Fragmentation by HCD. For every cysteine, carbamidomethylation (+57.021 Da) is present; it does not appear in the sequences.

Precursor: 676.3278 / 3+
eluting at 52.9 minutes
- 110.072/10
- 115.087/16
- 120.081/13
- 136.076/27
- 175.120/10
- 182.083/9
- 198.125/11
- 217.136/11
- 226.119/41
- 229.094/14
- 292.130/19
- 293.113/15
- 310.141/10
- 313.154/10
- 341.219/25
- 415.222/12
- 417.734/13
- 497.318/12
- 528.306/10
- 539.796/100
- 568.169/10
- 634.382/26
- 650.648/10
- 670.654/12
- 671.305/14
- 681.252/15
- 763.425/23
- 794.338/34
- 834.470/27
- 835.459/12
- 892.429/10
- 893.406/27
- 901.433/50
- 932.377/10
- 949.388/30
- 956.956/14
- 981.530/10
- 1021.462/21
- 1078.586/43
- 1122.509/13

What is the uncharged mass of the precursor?
Applying (m/z − 1.00728) × 3 yields 2025.962 Da.

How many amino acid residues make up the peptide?
The peptide is 17 residues long.

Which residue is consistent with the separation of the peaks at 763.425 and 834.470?
A difference of 71.045 is observed; it matches alanine (A), residue mass 71.037.

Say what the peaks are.
y3+ +PPK 341.219, y4+ +R 497.318, y5+ +H 634.382, y6+ +E 763.425, y7+ +A 834.470, y7++ 417.734, y8+ +F 981.530, y9+ +P 1078.586, y9++ 539.796, y15++ 901.433, b2+ +PQ 226.119, b3+ +S 313.154, b6+ +TEQ 671.305, b8+ +YD 949.388, y15-H2O++ 892.429, y16-NH3++ 956.956, a2+ 198.125, p-NH3+++ 670.654, int(QY) 292.130, imm(H) 110.072, imm(F) 120.081, imm(Y) 136.076

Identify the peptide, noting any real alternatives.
{"PQSTEQYDPFAEHRPPK": "confident"}

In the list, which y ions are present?
y3, y4, y5, y6, y7, y8, y9 and y15.

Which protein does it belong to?
Splicing factor 3B subunit 1 (SF3B1, O75533), residues 95 to 111.

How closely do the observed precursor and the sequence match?
We calculate m/z 676.3254, so the error is +3.5 ppm.